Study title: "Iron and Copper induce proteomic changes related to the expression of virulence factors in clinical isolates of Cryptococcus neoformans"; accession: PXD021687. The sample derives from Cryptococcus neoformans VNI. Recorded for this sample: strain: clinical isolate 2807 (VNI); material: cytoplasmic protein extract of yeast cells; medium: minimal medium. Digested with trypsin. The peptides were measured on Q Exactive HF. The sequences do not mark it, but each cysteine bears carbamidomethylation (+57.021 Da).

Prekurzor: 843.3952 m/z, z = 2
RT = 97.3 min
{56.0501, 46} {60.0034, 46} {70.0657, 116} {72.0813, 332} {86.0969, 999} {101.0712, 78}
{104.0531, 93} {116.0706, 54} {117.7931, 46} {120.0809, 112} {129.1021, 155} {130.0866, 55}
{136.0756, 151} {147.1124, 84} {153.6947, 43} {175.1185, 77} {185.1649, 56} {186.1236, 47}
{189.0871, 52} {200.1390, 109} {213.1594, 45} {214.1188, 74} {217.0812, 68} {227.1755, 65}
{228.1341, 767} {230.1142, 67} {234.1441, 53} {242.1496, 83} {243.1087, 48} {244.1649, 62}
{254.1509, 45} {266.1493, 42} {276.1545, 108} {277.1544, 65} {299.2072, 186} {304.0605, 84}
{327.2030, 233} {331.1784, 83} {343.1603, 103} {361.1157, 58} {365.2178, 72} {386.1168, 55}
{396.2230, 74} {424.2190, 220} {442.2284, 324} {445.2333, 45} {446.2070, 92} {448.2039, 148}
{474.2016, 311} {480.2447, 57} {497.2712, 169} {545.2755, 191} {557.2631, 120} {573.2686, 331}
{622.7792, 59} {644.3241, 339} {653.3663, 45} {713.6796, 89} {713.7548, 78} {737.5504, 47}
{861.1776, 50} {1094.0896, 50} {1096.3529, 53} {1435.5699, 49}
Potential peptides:
- GGIVDMPGEWPVGDEK (0.99)
Modifications: none
Elemental formula: C74H112N18O25S
Calculated monoisotopic mass: 1684.7767 Da
Error: -0.5 ppm
Share of listed intensity explained: 63%
Backbone bonds with an ion: 8 of 15
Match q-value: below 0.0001
From protein: Alpha-1,4 glucan phosphorylase (CNAG_06666, J9VRE2)
Organism: Cryptococcus neoformans
Order not fixed by the main ion series: G1-I3, P7-W10, P11-V12, G13-D14
Identified fragments: imm L/I at 86.0969; b3 at 228.1341; y6 at 644.3241; imm V at 72.0813; b6 at 573.2686; b5 at 442.2284; b4 at 327.2030; b5-H2O at 424.2190; a6 at 545.2755; a4 at 299.2072; y1-H2O at 129.1021; y4 at 448.2039; y10(2+) at 557.2631; imm P at 70.0657; a3 at 200.1390; y2 at 276.1545; imm M at 104.0531; y1 at 147.1124; y11(2+) at 622.7792; internal IV-CO at 185.1649; y1-NH3 at 130.0866; internal IV at 213.1594; internal PVG at 254.1509